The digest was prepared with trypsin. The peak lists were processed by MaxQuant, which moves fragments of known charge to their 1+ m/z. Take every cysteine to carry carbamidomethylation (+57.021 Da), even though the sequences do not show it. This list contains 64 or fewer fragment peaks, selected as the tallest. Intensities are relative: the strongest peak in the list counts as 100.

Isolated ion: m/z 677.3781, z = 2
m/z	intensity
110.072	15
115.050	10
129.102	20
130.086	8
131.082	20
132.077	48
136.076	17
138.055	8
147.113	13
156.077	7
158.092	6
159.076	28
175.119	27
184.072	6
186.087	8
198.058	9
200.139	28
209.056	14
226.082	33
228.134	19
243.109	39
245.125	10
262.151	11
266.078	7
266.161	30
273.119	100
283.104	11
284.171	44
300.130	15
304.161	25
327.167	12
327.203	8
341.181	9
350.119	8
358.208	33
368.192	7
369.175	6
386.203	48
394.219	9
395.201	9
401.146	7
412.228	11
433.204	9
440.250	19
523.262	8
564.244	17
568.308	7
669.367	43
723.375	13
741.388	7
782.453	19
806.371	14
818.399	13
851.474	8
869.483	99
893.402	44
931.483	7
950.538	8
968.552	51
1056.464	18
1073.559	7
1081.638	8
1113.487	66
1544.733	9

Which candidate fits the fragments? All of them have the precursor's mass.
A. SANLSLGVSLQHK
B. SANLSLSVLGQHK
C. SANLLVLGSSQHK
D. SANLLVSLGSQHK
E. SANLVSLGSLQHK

Selected: E, SANLVSLGSLQHK. A count of matched b and y ions gives 8 for A, 8 for B, 8 for C, 9 for D and 11 for E.

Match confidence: very high
Peaks accounted for:
| m/z | ion |
|---|---|
| 147.113 | y1 |
| 284.171 | y2 |
| 412.228 | y3 |
| 669.367 | y6 |
| 782.453 | y7 |
| 869.483 | y8 |
| 968.552 | y9 |
| 1081.638 | y10 |
| 159.076 | b2 |
| 273.119 | b3 |
| 386.203 | b4 |
| 129.102 | y1-H2O |
| 130.086 | y1-NH3 |
| 266.161 | y2-H2O |
| 394.219 | y3-H2O |
| 395.201 | y3-NH3 |
| 851.474 | y8-H2O |
| 950.538 | y9-H2O |
| 368.192 | b4-H2O |
| 369.175 | b4-NH3 |
| 131.082 | a2 |
| 245.125 | a3 |
| 358.208 | a4 |
| 158.092 | int AN-CO |
| 186.087 | int AN |
| 200.139 | int NL-CO |
| 228.134 | int NL |
| 327.203 | int NLV |
| 110.072 | immonium H |